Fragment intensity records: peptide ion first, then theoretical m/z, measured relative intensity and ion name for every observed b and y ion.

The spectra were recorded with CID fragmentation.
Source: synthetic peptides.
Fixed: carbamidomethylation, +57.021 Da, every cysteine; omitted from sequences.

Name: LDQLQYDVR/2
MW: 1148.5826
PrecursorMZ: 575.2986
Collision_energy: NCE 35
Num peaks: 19
175.119 63 y1
229.118 87 b2
274.187 596 y2
340.672 18 y5++
357.177 396 b3
389.214 277 y3
397.214 3 y6++
461.243 421 y7++
470.261 289 b4
518.757 59 y8++
552.278 953 y4
598.320 271 b5
680.336 999 y5
761.383 135 b6
793.420 581 y6
876.410 377 b7
921.479 183 y7
975.478 116 b8
1036.506 67 y8

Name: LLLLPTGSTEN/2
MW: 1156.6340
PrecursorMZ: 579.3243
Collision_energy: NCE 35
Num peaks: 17
227.175 66 b2
262.103 8 y2
340.259 276 b3
363.151 26 y3
450.183 25 y4
453.344 492 b4
507.205 62 y5
550.396 39 b5
608.252 17 y6
651.444 25 b6
705.305 999 y7
708.465 14 b7
795.497 36 b8
818.389 107 y8
896.545 30 b9
931.473 10 y9
1025.588 109 b10

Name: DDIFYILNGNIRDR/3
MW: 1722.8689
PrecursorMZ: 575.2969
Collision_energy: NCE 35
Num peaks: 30
175.119 9 y1
223.627 2 y3++
231.061 35 b2
280.169 3 y4++
290.146 4 y2
337.191 11 y5++
344.145 153 b3
365.701 23 y6++
422.723 137 y7++
446.247 21 y3
479.265 204 y8++
491.214 108 b4
535.807 133 y9++
559.331 51 y4
617.339 532 y10++
654.277 52 b5
673.374 7 y5
690.873 999 y11++
717.872 8 b12++
730.395 3 y6
747.415 260 y12++
767.361 53 b6
775.386 44 b13++
804.928 4 y13++
844.438 1 y7
880.445 35 b7
957.522 4 y8
994.488 7 b8
1051.510 2 b9
1278.636 1 b11

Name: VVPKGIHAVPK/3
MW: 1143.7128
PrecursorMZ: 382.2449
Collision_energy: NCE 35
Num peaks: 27
147.113 2 y1
172.121 10 y3++
199.144 86 b2
241.160 1 b5++
244.166 19 y2
276.169 2 y5++
296.197 1 b3
297.702 1 b6++
332.711 1 y6++
343.234 3 y3
361.221 2 y7++
366.232 12 b7++
401.750 3 b8++
414.271 9 y4
424.292 1 b4
425.269 7 y8++
451.285 7 b9++
473.795 999 y9++
499.811 4 b10++
523.329 11 y10++
551.330 3 y5
594.397 1 b6
664.414 1 y6
721.436 15 y7
802.493 1 b8
849.531 1 y8
901.562 1 b9

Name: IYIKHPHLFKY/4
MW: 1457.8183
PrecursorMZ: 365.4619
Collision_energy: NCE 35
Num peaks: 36
182.081 32 y1
219.136 1 b5+++
229.126 2 y3++
236.467 4 y5+++
259.670 12 b4++
268.818 5 y6+++
277.155 47 b2
285.668 50 y4++
297.173 8 b7+++
310.176 10 y2
314.505 60 y7+++
328.200 8 b5++
354.197 23 y5++
357.203 59 y8+++
383.890 2 b9+++
390.239 15 b3
394.898 263 y9+++
402.724 137 y6++
426.589 27 b10+++
445.256 38 b7++
449.252 999 y10+++
457.245 29 y3
471.253 67 y7++
501.798 10 b8++
518.334 6 b4
535.301 61 y8++
570.329 12 y4
575.332 5 b9++
591.843 18 y9++
655.393 1 b5
673.374 1 y10++
707.388 4 y5
752.445 1 b6
804.440 3 y6
889.504 1 b7
941.499 1 y7

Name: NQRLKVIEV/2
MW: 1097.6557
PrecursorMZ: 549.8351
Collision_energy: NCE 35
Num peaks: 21
243.109 207 b2
247.129 262 y2
294.192 1 y5++
320.698 33 b5++
360.213 96 y3
370.232 106 b6++
399.210 180 b3
426.774 372 b7++
428.784 20 y7++
459.281 78 y4
491.296 999 b8++
492.814 91 y8++
512.294 185 b4
587.376 36 y5
640.389 272 b5
700.460 42 y6
739.457 427 b6
852.541 478 b7
856.561 23 y7
981.584 48 b8
984.620 2 y8

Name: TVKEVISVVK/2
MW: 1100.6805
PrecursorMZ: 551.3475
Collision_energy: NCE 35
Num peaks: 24
201.123 79 b2
246.181 36 y2
273.186 31 y5++
279.168 4 b5++
329.218 40 b3
345.250 20 y3
379.226 7 b7++
387.242 17 y7++
428.761 35 b8++
432.282 84 y4
451.289 999 y8++
458.261 129 b4
478.295 40 b9++
500.824 65 y9++
545.366 88 y5
557.329 11 b5
644.434 169 y6
670.413 41 b6
757.445 28 b7
773.477 403 y7
856.514 56 b8
901.572 330 y8
955.582 100 b9
1000.640 5 y9

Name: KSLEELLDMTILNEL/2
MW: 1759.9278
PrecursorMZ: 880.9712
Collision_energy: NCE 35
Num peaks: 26
261.145 90 y2
375.187 92 y3
407.239 70 b7++
458.261 87 b4
464.753 89 b8++
488.271 127 y4
530.273 75 b9++
587.304 196 b5
601.356 153 y5
637.339 308 b11++
700.388 414 b6
702.403 277 y6
813.472 279 b7
815.424 999 b14++
833.444 106 y7
928.499 82 b8
948.471 149 y8
1059.539 123 b9
1061.555 198 y9
1160.587 155 b10
1174.639 11 y10
1273.671 420 b11
1386.755 334 b12
1432.724 30 y12
1500.798 93 b13
1545.808 10 y13

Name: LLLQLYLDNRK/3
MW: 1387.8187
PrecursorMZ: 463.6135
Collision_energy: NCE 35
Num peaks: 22
152.111 1 y2++
209.132 4 y3++
227.175 76 b2
266.646 1 y4++
303.214 1 y2
323.188 2 y5++
340.259 5 b3
404.719 6 y6++
417.257 6 y3
468.318 1 b4
525.291 40 y8++
532.284 4 y4
581.833 999 y9++
621.864 1 b10++
638.375 128 y10++
645.368 6 y5
744.465 1 b6
808.431 2 y6
857.549 1 b7
921.515 2 y7
972.576 1 b8
1049.574 1 y8

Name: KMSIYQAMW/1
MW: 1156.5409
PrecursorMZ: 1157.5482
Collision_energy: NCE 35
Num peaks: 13
336.138 2 y2
347.175 6 b3
407.175 4 y3
460.259 19 b4
535.233 10 y4
623.322 77 b5
698.297 42 y5
751.381 135 b6
811.381 7 y6
822.418 333 b7
898.413 9 y7
953.458 999 b8
1029.453 23 y8

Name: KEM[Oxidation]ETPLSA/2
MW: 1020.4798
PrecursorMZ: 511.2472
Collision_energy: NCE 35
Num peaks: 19
177.087 149 y2
258.145 3 b2
267.615 1 b4++
290.171 5 y3
318.139 1 b5++
366.665 20 b6++
387.224 411 y4
405.180 21 b3
423.207 60 b7++
466.723 999 b8++
488.271 56 y5
534.223 54 b4
617.314 39 y6
635.271 452 b5
732.323 7 b6
764.349 10 y7
845.407 516 b7
893.392 1 y8
932.439 30 b8

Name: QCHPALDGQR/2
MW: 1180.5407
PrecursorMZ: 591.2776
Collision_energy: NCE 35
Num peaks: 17
175.119 139 y1
289.096 54 b2
303.178 100 y2
330.177 43 y6++
354.168 16 b6++
360.199 791 y3
378.704 33 y7++
411.682 20 b7++
426.155 262 b3
447.233 459 y8++
475.226 128 y4
659.347 73 y6
756.400 999 y7
822.356 116 b7
879.378 38 b8
893.459 514 y8
1007.436 241 b9